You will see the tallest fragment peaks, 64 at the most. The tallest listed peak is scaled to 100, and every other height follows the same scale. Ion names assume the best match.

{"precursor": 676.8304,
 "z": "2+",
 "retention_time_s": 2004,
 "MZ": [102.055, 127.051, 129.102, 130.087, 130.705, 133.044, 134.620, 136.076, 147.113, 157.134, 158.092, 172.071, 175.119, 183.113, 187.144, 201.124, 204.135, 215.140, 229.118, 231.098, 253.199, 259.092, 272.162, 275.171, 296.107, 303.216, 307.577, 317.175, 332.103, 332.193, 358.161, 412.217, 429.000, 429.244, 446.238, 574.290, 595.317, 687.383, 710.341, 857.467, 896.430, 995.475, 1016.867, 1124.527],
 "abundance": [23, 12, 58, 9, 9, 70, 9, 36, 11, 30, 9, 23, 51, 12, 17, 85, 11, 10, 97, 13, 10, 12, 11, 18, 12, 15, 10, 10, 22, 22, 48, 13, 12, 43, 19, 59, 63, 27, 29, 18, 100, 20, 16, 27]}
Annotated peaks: 175.119 (y1), 303.216 (y2), 595.317 (y4), 710.341 (y5), 896.430 (y6), 995.475 (y7), 1124.527 (y8), 229.118 (b2), 358.161 (b3), 158.092 (y1-NH3), 201.124 (a2), 231.098 (int. EE-CO), 259.092 (int. EE), 102.055 (immonium E), 136.076 (immonium Y)
Suggested sequence: VEEVWDYEKR
How sure: 99%
Formula: C61H89N15O20; Theoretical neutral mass: 1351.6408 Da; Matched intensity: 51%; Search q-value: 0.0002; Observed mass: 1351.646 Da

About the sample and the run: The proteins were cleaved with trypsin. MS used: Q Exactive.